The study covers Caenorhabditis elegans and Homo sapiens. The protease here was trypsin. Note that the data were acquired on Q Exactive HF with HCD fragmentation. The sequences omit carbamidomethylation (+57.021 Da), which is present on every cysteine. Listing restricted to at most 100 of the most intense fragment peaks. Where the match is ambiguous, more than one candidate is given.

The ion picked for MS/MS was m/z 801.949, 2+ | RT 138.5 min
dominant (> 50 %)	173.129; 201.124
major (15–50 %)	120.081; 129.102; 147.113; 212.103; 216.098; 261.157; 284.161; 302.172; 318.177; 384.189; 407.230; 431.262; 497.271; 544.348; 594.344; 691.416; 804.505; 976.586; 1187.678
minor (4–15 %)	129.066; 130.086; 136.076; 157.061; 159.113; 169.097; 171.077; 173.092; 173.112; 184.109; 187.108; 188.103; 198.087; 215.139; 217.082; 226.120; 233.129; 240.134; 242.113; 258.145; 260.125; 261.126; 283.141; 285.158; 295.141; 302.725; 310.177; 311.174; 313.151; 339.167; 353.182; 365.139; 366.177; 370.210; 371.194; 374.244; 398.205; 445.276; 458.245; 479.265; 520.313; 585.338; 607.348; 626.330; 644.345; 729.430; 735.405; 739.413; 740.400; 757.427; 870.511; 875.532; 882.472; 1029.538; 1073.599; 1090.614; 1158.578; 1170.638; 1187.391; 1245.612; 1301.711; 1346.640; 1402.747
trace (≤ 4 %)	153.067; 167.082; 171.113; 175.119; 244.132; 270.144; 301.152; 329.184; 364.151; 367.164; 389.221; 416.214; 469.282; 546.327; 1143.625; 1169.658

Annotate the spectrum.
147.11 is y1 | 261.16 is y2 | 318.18 is y3 | 431.26 is y4 | 544.35 is y5 | 691.42 is y6 | 804.51 is y7 | 875.53 is y8 | 976.59 is y9 | 1090.61 is y10 | 1187.68 is y11 | 594.34 is y11^2+ | 1301.71 is y12 | 201.12 is b2 | 302.17 is b3 | 416.21 is b4 | 129.10 is y1-H2O | 130.09 is y1-NH3 | 244.13 is y2-NH3 | 301.15 is y3-NH3 | 1073.60 is y10-NH3 | 1169.66 is y11-H2O | 585.34 is y11-H2O^2+ | 284.16 is b3-H2O | 398.21 is b4-H2O | 173.13 is a2 | 171.11 is IG internal | 173.09 is TA internal | 184.11 is NP-CO internal | 188.10 is TN-CO internal | 198.09 is TN-H2O internal | 212.10 is NP internal | 215.14 is LT internal | 216.10 is TN internal | 285.16 is IGN internal | 295.14 is TNP-H2O internal | 311.17 is LTN-H2O internal | 313.15 is TNP internal | 329.18 is LTN internal | 374.24 is IFL internal | 384.19 is PNTA internal | 497.27 is PNTAI internal | 644.35 is PNTAIF internal | 120.08 is imm F

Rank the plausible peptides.
SLTNPNTAIFLIGNK
Confidence: 0.99
Probable co-eluting peptide: VSATSEFFQSLPYK, charge 2, m/z 802.41; its peaks: 187.11 is b2 | 258.15 is b3 | 310.18 is y2 | 407.23 is y3 | 520.31 is y4 | 607.35 is y5 | 735.41 is y6 | 882.47 is y7 | 1029.54 is y8 | 1158.58 is y9 | 1245.61 is y10